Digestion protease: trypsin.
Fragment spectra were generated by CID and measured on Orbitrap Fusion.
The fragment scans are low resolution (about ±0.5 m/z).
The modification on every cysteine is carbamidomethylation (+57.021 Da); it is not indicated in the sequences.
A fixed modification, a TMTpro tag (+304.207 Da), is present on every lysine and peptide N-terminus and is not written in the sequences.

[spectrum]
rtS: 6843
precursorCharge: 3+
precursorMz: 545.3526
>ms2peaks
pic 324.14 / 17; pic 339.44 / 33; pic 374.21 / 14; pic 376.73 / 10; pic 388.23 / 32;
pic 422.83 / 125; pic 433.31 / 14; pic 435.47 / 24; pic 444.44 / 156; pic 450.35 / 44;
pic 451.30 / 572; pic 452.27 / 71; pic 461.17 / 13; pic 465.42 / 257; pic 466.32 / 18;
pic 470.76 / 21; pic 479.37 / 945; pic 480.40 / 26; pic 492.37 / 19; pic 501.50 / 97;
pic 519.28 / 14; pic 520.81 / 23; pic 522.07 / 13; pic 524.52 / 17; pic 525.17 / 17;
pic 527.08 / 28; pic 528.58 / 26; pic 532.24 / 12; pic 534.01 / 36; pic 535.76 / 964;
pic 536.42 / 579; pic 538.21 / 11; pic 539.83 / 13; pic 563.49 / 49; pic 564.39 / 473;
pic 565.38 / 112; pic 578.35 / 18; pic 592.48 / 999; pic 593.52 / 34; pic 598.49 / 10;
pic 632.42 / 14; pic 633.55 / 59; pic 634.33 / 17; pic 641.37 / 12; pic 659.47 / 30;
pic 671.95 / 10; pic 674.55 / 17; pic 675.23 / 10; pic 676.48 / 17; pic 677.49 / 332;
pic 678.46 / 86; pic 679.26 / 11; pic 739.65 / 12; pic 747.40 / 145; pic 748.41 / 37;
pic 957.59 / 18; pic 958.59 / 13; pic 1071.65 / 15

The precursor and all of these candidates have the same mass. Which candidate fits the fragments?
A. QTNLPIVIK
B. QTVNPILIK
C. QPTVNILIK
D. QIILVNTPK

B, QTVNPILIK. The b and y ions that match come to 4 for A, 11 for B, 6 for C and 3 for D.

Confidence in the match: 99%
Assignments:
- y3++, 339.44
- b5++, 422.83
- y5++, 444.44
- y1, 451.30
- y1 13C, 452.27
- b6++, 479.37
- y6++, 501.50
- b7++, 535.76
- y2, 564.39
- y2 13C, 565.38
- b8++, 592.48
- b3, 633.55
- y3-H2O, 659.47
- y3, 677.49
- y3 13C, 678.46
- b4, 747.40
- b4 13C, 748.41
- b6, 957.59
- b6 13C, 958.59